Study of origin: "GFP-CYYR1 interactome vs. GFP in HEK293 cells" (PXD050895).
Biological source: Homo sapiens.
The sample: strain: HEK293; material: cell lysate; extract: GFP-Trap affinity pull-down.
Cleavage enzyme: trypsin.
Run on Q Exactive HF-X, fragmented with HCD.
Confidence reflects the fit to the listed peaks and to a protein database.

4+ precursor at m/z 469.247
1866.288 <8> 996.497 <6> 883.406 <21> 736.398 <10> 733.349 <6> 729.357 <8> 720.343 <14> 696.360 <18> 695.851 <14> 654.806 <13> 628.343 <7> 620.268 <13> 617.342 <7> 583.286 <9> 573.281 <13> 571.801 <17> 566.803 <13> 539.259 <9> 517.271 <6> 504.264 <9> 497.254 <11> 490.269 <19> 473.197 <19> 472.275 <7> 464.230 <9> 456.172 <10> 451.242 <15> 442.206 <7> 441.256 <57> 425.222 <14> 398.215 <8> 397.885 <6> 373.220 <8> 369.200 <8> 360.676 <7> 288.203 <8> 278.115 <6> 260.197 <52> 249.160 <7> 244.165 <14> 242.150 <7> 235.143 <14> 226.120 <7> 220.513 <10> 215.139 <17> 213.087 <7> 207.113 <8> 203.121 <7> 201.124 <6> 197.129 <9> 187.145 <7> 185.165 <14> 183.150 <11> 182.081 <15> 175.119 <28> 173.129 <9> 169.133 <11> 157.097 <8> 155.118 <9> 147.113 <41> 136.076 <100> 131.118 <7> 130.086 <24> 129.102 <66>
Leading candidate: LQEIFSRGPYSVQGHR
How sure: 0.90
Alternatives: n/a
Mods: none
Molecular formula: C83H128N26O24
Share of listed intensity explained: 19%
Source protein: Lysine-specific demethylase 3B (KDM3B, Q7LBC6)
Position in protein: 187-202
Taxon: Homo sapiens
Measured neutral mass: 1872.959 Da
Identified fragments: 136.076 [imm Y], 175.119 [y1], 242.150 [b2], 369.200 [y3], 464.230 [y12^3+], 497.254 [y4], 695.851 [y12^2+]